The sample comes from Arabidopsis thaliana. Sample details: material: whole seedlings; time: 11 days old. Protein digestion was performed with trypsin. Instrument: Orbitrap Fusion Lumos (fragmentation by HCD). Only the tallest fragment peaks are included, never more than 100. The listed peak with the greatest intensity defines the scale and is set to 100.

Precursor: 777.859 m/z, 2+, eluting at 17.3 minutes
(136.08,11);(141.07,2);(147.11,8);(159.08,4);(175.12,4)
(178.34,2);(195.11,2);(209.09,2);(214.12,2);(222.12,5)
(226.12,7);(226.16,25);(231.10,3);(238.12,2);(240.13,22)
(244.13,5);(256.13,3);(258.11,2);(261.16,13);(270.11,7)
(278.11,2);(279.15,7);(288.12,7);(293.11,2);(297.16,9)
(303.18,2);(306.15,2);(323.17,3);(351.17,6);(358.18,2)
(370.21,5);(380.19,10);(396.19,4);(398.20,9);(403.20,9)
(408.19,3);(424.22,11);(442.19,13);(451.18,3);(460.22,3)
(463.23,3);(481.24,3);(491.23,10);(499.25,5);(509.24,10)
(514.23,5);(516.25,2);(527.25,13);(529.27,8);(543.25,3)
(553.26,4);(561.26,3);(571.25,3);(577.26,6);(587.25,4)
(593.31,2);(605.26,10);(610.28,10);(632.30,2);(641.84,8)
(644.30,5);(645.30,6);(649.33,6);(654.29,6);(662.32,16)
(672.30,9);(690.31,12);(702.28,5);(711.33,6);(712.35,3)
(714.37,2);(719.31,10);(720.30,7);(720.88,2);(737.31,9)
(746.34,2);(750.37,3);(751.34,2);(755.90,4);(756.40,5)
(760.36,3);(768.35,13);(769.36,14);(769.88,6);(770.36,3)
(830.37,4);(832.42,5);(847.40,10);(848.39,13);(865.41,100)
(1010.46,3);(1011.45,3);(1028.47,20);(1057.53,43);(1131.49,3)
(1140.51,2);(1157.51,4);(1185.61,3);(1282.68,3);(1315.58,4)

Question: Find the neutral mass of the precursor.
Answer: The calculation (m/z − 1.00728) × 2 returns 1553.703 Da.

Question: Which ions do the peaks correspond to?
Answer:
- Y immonium, 136.08
- internal GT-H2O, 141.07
- y1, 147.11
- internal GT, 159.08
- b2-H2O, 222.12
- internal TE, 231.10
- internal PGT-H2O, 238.12
- b2, 240.13
- y2-NH3, 244.13
- internal PGT, 256.13
- y2, 261.16
- internal GTE-H2O, 270.11
- internal YN, 278.11
- b3-H2O, 279.15
- internal GTE, 288.12
- internal EY, 293.11
- b3, 297.16
- a4, 370.21
- b4-H2O, 380.19
- b4, 398.20
- y3, 424.22
- internal PGTGE, 442.19
- internal GTEY, 451.18
- a5, 499.25
- b5-H2O, 509.24
- b5, 527.25
- y4, 553.26
- internal PGTGEY, 605.26
- y5, 610.28
- a6, 662.32
- b6-H2O, 672.30
- b6, 690.31
- y6, 711.33
- y7, 768.35
- y8-H2O, 847.40
- y8, 865.41
- y9-H2O, 1010.46
- y9-H2O M+1, 1011.45
- y9, 1028.47
- b11, 1131.49
- y10, 1157.51
- y12, 1315.58

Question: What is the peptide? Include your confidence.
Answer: [-17.0265]-QKGTEYPGTGEYNK, 0.99

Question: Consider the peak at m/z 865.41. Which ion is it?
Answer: You are looking at y8 at m/z 865.41, which corresponds to the last 8 residues (PGTGEYNK), charge 1+.